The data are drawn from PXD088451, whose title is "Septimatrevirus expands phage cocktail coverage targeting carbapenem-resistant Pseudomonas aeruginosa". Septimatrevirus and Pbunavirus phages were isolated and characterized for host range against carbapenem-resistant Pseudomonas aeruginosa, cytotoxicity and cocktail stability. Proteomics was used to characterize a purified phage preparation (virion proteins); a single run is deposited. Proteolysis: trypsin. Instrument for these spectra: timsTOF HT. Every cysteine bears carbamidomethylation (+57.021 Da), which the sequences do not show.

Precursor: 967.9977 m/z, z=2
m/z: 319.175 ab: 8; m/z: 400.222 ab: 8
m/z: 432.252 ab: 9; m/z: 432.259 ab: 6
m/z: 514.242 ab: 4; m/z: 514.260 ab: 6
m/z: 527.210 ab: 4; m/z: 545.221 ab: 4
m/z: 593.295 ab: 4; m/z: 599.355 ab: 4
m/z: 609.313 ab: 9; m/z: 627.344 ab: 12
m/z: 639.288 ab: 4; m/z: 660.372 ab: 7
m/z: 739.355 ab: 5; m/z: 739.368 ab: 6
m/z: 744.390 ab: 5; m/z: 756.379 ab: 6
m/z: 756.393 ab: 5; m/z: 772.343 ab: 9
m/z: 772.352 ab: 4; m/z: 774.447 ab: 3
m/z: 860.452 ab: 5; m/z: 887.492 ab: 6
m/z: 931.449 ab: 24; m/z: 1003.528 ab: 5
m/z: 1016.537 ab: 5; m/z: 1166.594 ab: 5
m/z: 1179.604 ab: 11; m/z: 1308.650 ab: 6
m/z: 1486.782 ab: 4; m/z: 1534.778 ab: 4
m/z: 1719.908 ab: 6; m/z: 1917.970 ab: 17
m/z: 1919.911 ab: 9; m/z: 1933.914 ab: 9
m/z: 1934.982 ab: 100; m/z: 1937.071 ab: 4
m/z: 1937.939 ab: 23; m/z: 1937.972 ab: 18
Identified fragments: y3 +GSR at 319.175, y4 +L at 432.259, y6 +DI at 660.372, y8 +NL at 887.492, y9 +E at 1016.537, y10 +Y at 1179.604, y11 +E at 1308.650, y15 at 1719.908, y15 2+ at 860.452, b4 at 400.222, b5 +N at 514.260, b6 +L at 627.344, b7 +E at 756.393, b7-NH3 at 739.368, a6 at 599.355, parent at 1934.982
Candidate: NTLANLEYENLDILGSR (confident)
Modified residues: none | Error: +3.3 ppm | Backbone bonds with an ion: 10 of 16 | Neutral mass: 1933.981 Da | Residues the ladder does not order: N1-T2, L3-A4, N10-L11, D12-I13, G15-R17